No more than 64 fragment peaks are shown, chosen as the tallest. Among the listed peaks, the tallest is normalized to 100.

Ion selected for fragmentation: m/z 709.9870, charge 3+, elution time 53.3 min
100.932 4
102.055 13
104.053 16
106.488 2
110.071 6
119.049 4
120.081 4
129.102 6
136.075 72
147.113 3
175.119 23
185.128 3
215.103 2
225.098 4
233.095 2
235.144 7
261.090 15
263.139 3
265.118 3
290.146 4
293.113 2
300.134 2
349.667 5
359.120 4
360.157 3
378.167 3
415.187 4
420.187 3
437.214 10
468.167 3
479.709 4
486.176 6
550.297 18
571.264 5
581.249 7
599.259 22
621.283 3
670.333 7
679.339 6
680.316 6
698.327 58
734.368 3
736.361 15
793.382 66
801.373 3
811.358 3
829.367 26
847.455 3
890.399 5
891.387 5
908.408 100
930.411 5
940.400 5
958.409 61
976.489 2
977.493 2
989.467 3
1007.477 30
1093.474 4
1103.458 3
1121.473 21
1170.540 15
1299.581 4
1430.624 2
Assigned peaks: y1 +R 175.119; y2 +D 290.146; y3 +F 437.214; y4 +L 550.297; y5 +E 679.339; y6 +G 736.361; y7 +G 793.382; y8 +D 908.408; y9 +V 1007.477; y10 +Y 1170.540; y11 +E 1299.581; y12 +M 1430.624; b2 +HS 225.098; b4 +C(cam)T 486.176; b5 +L 599.259; b5++ 300.134; b6 +V 698.327; b6++ 349.667; b7 +M 829.367; b7++ 415.187; b8 +E 958.409; b8++ 479.709; b9 +Y 1121.473; y3-NH3 420.187; y8-H2O 890.399; y8-NH3 891.387; y9-H2O 989.467; b4-H2O 468.167; b5-H2O 581.249; b6-H2O 680.316; b7-H2O 811.358; b8-H2O 940.400; b9-H2O 1103.458; a5 571.264; a6 670.333; a7 801.373; a8 930.411; a9 1093.474; internal VD 215.103; internal ME-CO 233.095; internal YV-CO 235.144; internal ME 261.090; internal YV 263.139; internal EY-CO 265.118; internal EY 293.113; internal DGGE 359.120; internal VME 360.157; internal YVD 378.167; imm E 102.055; imm M 104.053; imm H 110.071; imm F 120.081; imm Y 136.075
Rank 1: HSC(cam)TLVMEYVDGGELFDR
Certainty: 99%
Modified residues: carbamidomethylation on C3
Molecular formula: C91H138N24O31S2
Calculated mass: 2126.9401 Da
Intensity explained: 95%
Backbone bonds with an ion: 15 of 17
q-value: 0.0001
From protein: Myosin light chain kinase 3 (MYLK3, Q32MK0)
Location: 583-600
Taxon: Homo sapiens
Order taken from the database: H1-S2, C3-T4

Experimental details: The sample was taken from Homo sapiens. Sample details: material: right atrium biopsy; clinical group: mitral valve regurgitation; fraction: 10. The peptides result from digestion with trypsin. Instrument: Q Exactive; fragmentation: HCD.